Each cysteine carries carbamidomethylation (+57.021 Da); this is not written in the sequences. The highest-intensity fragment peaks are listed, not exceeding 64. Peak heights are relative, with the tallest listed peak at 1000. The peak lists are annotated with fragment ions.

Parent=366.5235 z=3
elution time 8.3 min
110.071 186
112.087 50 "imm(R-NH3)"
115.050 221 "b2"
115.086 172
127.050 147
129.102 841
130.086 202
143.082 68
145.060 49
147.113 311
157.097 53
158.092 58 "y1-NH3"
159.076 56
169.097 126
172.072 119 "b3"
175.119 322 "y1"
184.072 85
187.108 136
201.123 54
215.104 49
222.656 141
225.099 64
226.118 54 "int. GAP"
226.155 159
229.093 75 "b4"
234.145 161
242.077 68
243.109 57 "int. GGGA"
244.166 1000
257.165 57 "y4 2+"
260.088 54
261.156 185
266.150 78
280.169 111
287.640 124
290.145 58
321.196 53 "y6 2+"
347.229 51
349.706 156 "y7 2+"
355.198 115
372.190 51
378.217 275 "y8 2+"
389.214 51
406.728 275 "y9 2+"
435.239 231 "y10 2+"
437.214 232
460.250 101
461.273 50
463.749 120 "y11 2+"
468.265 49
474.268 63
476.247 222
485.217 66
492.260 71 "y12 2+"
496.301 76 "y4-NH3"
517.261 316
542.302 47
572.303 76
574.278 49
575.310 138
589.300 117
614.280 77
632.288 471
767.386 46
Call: GGGGGGGGGAPR[+28.0313]GR, probability 85% or another sequence or form, probability 15%
Formula: C42H72N20O15
Calculated mass: 1096.5486 Da
Mass error: +0.1 ppm
Matched intensity: 24%
Bonds covered: 9 of 13
Source protein: Serine/arginine-rich splicing factor 1 (SRSF1, Q07955)
Residues: 98-111
Order not fixed by the main ion series: G9-A10, P11-G13

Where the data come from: Biological source: Homo sapiens. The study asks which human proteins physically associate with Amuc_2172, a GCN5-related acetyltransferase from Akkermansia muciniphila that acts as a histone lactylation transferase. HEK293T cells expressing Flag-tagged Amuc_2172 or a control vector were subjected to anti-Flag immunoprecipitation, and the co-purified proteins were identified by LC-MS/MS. Protease for the digest: trypsin. Acquired on Orbitrap Fusion Lumos with HCD.